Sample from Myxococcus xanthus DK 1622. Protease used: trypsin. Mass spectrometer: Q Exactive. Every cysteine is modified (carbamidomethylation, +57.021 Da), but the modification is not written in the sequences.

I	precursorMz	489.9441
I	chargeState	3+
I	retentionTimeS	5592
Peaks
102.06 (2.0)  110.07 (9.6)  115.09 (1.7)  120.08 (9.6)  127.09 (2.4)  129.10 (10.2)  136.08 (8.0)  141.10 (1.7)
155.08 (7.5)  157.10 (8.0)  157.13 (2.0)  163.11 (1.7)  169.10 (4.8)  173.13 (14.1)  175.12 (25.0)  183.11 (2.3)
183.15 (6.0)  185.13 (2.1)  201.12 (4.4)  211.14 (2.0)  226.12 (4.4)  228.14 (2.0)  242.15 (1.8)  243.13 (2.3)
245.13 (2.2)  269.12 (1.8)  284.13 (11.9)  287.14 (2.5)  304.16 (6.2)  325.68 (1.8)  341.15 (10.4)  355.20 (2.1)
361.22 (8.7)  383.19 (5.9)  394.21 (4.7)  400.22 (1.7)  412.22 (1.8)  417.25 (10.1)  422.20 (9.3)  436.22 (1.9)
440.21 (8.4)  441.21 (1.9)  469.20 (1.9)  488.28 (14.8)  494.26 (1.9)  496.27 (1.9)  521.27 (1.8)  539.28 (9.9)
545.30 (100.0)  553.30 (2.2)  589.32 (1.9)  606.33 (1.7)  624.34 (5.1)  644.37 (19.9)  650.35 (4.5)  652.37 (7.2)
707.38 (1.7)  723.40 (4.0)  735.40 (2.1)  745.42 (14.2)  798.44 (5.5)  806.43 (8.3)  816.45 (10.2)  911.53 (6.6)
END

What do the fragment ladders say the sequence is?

The precursor at m/z 489.9441 with charge 3+ has a neutral mass of 1466.810 Da.

y series, read from the C-terminus, beginning at water plus a proton (19.018):
y1 175.12: +156.10 = R
y2 304.16: +129.04 = E
y3 417.25: +113.09 = L/I
y4 488.28: +71.03 = A
y5 545.30: +57.02 = G
y6 644.37: +99.07 = V
y7 745.42: +101.05 = T
y8 816.45: +71.03 = A
From the last y ion up to MH+: 651.37 = residues left unassigned

Stepping through the b ions from the N-terminus, beginning from a proton (1.007):
b ion 157.10: +156.09 = possibly R, or G + V (order not shown)
b ion 440.21: +283.11 = residues left unassigned
b ion 539.28: +99.07 = V
b ion 652.37: +113.09 = L/I
b ion 723.40: +71.03 = A

Together the steps give {156.09}{283.11}VLATVGALER, with each open stretch written as its mass. Any L could be I.

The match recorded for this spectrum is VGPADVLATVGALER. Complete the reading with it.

Gap 156.09 -> VG (156.090)
Gap 283.11 -> PAD (283.117)
Whole peptide: calculated 1466.809 Da, measured 1466.810.

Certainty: 99%
Annotation:
ion	m/z
y1	175.12
y2	304.16
y3	417.25
y4	488.28
y5	545.30
y6	644.37
y7	745.42
y8	816.45
b2	157.10
b5	440.21
b6	539.28
b7	652.37
b8	723.40
y2-NH3	287.14
y3-NH3	400.22
y8-H2O	798.44
y9-H2O	911.53
b5-H2O	422.20
b6-H2O	521.27
b9-H2O	806.43
a2	129.10
a5	412.22
internal GP-CO	127.09
internal PA-CO	141.10
internal GP	155.08
internal LA-CO	157.13
internal PA	169.10
internal TV-CO	173.13
internal TV-H2O	183.11
internal LA	185.13
internal TV	201.12
internal GPA	226.12
internal VGA	228.14
internal GAL	242.15
internal LE	243.13
internal PAD	284.13
internal GPAD	341.15
internal PADV	383.19
internal PADVL	496.27
imm(E)	102.06